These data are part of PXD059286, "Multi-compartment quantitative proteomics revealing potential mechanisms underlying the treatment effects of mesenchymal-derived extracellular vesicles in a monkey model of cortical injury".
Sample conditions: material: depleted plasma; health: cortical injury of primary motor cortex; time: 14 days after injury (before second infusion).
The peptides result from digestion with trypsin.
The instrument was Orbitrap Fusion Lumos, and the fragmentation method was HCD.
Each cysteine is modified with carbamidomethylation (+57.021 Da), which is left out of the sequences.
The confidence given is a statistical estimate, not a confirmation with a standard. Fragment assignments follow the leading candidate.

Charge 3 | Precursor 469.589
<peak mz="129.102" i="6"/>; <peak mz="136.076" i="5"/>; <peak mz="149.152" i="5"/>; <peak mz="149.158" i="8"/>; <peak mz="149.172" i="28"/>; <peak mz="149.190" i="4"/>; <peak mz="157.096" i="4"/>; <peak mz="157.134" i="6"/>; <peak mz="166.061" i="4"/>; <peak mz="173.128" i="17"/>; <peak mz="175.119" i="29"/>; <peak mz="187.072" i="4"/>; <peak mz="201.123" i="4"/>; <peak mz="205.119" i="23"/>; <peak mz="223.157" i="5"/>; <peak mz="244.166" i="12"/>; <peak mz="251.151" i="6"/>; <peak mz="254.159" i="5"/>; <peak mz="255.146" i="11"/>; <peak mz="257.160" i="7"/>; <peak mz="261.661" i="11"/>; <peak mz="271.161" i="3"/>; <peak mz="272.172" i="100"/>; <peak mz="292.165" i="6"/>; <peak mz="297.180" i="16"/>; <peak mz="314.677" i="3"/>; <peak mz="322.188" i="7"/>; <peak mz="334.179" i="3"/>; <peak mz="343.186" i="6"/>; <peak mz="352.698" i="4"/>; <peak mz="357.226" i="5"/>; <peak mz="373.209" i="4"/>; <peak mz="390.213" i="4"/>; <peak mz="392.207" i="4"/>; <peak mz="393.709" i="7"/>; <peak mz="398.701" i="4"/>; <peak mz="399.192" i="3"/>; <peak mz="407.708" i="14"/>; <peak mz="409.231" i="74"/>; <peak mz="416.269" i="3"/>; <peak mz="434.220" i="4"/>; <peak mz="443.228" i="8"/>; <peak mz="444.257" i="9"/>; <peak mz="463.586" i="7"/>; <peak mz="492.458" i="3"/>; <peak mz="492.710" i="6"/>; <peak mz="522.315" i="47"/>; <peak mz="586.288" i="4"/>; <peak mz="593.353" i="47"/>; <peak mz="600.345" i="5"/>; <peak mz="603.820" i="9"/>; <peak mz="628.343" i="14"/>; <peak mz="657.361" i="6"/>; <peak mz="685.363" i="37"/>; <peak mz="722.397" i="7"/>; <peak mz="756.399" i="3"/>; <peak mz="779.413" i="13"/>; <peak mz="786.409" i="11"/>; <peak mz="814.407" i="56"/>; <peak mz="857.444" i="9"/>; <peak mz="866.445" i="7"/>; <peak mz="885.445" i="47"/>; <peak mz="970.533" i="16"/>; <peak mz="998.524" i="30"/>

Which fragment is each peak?
- y(1), 175.119
- y(2), 272.172
- y(3), 409.231
- y(3)++, 205.119
- y(4), 522.315
- y(4)++, 261.661
- y(5), 593.353
- y(5)++, 297.180
- y(6), 722.397
- y(7), 779.413
- y(7)++, 390.213
- y(8), 866.445
- y(11)++, 603.820
- b(2), 201.123
- b(3), 357.226
- b(4), 444.257
- b(5)++, 271.161
- b(6), 628.343
- b(6)++, 314.677
- b(7), 685.363
- b(7)++, 343.186
- b(8), 814.407
- b(8)++, 407.708
- b(9), 885.445
- b(9)++, 443.228
- b(10), 998.524
- y(2)-H2O, 254.159
- y(2)-NH3, 255.146
- y(3)-NH3, 392.207
- y(6)-H2O++, 352.698
- b(7)-H2O++, 334.179
- b(8)-H2O++, 398.701
- b(8)-NH3++, 399.192
- b(9)-H2O++, 434.220
- a(2), 173.128
- a(6), 600.345
- a(8), 786.409
- a(9), 857.444
- a(10), 970.533
- precursor-H2O+++, 463.586
- int. GE, 187.072
- int. LH-CO, 223.157
- int. LH, 251.151
- int. ALH, 322.188

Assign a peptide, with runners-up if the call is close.
SLRSPSGEALHPR, 99%

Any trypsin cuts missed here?
Yes: after R3 (1 in all).

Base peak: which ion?
The peak at m/z 272.172 belongs to y(2), i.e. the last 2 residues (PR), charge 1+.

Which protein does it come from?
Alpha-2-HS-glycoprotein (EGK_11811, G7MJ30), residues 326 to 338; it is shared, with other genes numbering 1.

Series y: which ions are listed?
y1, y2, y3, y4, y5, y6, y7, y8 and y11.